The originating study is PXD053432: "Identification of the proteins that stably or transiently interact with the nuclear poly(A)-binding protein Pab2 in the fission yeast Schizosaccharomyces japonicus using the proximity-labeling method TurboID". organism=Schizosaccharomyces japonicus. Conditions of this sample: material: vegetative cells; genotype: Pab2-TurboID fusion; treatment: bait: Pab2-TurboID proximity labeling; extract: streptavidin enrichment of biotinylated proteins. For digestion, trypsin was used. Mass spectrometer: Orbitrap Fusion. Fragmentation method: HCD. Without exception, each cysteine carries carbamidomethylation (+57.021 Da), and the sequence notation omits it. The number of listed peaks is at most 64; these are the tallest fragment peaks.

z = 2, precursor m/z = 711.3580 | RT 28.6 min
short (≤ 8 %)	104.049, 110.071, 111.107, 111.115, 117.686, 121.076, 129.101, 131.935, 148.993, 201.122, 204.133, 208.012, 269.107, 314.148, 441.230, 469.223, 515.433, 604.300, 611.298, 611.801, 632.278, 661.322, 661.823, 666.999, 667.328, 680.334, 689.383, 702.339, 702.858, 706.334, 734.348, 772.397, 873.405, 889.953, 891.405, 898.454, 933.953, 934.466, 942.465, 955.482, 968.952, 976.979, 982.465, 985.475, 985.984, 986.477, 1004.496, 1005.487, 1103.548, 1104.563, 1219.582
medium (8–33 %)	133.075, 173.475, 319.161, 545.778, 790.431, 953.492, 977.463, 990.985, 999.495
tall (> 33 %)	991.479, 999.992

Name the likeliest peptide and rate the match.
  VTMHYTGTLVN[+0.9840]GK [confident, 99%]

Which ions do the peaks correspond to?
110.071 immonium H, 129.101 y1-H2O, 201.122 b2, 204.133 y2, 314.148 b3-H2O, 319.161 y3, 441.230 a4, 469.223 b4, 545.778 y10^2+, 611.298 y11^2+, 632.278 b5, 661.823 y12^2+, 689.383 y7, 790.431 y8, 891.405 b8, 953.492 y9, 986.477 b9-H2O, 1004.496 b9, 1103.548 b10

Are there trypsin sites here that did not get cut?
It has none.